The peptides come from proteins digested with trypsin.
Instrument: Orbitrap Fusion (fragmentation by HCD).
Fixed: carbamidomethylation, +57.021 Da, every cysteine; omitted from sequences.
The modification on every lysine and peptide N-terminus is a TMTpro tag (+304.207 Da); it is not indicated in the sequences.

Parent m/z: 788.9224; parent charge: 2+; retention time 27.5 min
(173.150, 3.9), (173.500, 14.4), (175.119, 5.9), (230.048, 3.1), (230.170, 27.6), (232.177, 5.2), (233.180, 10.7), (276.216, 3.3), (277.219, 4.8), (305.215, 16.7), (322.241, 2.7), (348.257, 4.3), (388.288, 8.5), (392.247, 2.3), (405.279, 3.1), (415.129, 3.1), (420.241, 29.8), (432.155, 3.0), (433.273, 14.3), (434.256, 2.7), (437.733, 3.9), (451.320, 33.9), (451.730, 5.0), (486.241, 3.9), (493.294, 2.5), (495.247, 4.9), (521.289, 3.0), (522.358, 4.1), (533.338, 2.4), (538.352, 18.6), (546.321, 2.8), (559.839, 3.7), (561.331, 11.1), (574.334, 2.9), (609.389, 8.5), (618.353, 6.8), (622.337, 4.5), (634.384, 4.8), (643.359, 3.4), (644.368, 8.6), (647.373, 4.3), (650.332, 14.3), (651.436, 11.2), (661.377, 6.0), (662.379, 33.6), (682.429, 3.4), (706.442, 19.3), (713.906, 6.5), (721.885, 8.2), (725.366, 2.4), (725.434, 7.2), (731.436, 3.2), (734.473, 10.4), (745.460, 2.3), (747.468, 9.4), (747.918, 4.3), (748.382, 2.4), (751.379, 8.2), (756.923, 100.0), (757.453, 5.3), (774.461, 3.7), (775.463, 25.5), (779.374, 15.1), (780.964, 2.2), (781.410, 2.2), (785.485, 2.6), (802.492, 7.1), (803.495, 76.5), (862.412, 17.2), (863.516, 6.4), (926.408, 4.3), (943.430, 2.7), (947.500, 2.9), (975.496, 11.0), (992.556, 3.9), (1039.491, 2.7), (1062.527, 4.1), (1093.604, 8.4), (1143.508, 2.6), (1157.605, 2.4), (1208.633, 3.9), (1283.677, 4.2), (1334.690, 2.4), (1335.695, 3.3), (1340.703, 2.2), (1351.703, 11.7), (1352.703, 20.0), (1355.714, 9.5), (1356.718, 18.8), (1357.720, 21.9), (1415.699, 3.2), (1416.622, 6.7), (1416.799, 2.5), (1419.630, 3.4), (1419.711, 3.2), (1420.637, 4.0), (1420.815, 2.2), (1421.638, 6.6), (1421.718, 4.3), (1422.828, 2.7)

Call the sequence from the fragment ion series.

Precursor m/z 788.9224, charge 2+, neutral mass 1575.830 Da.

y series read C-terminus first; origin at water plus a proton (19.018):
y1 451.320: +432.302 = K(+304.21)
y2 538.352: +87.032 = S
y3 651.436: +113.084 = L/I
y? 1157.605: +506.169 = a gap that this step does not resolve
From the final y ion to the full peptide (MH+): 419.23 = D with the terminal +304.21

b ions read from the N-terminal end; the starting point is a proton (1.007):
b1 420.241: +419.234 = D with the terminal +304.21
b2 521.289: +101.048 = T
b3 650.332: +129.043 = E
b4 779.374: +129.042 = E
b5 926.408: +147.034 = M(+15.99)
b6 1039.491: +113.083 = L/I
Step from the last b ion to MH+ less water: 519.34 = a gap that may be K(+304.21) + S (this step gives no order)

The matching peptide is DTEEM[+15.9949]LSK; 1575.831 Da is its calculated mass. The masses do not tell L from I, so that choice is not read from the ladders.

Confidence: near certain, 99%
Ions assigned:
* 451.320 = y1
* 538.352 = y2
* 651.436 = y3
* 1157.605 = y7
* 420.241 = b1
* 521.289 = b2
* 650.332 = b3
* 779.374 = b4
* 926.408 = b5
* 1039.491 = b6
* 734.473 = y4-CH4SO
* 863.516 = y5-CH4SO
* 992.556 = y6-CH4SO
* 1093.604 = y7-CH4SO
* 862.412 = b5-CH4SO
* 975.496 = b6-CH4SO
* 1062.527 = b7-CH4SO
* 392.247 = a1
* 493.294 = a2
* 622.337 = a3
* 751.379 = a4
* 756.923 = precursor-CH4SO++
* 305.215 = cleaved tag